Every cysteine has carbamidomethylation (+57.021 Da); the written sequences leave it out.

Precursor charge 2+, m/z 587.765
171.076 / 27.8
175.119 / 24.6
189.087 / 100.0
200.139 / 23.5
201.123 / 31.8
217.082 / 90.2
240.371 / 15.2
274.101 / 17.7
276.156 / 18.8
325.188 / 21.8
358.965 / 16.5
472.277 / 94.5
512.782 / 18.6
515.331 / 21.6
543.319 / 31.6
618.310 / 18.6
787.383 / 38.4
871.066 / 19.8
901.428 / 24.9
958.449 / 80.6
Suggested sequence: SEGNDEAPVEK
Confidence: 99%
Runners-up: none
PTMs: none; Formula: C47H75N13O22; Calculated monoisotopic mass: 1173.5150 Da; Intensity explained: 67%; Bonds covered: 6 of 10; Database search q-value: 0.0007; Measured neutral mass: 1173.515 Da; Stretches of unproven order: S1-E2, D5-E6, P8-V9, E10-K11
Peak identities: a2 = 189.087, y4 = 472.277, b2 = 217.082, y9 = 958.449, y7 = 787.383, y5 = 543.319, y8 = 901.428, y2 = 276.156, b3 = 274.101

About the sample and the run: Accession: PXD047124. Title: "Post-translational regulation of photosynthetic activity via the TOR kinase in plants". The sample material stems from Nicotiana benthamiana. The study asks how TOR kinase regulates the chloroplast ppGpp synthase RSH3. Proteomic runs in Nicotiana benthamiana leaves test proximity labelling of proteins by TurboID-LST8 against a TurboID-YFP control (with or without co-expressed RSH3-GFP, 30 min or 2 h biotin). They also map phosphosites on immunoprecipitated RSH3 N-terminal region-GFP after TOR inhibition with AZD-8055 or a mock control. Recorded for this sample: material: leaf; treatment: biotin labelling; time: 30 min; extract: streptavidin enrichment of biotinylated proteins. Proteins were proteolysed with trypsin. These are HCD spectra acquired on Q Exactive.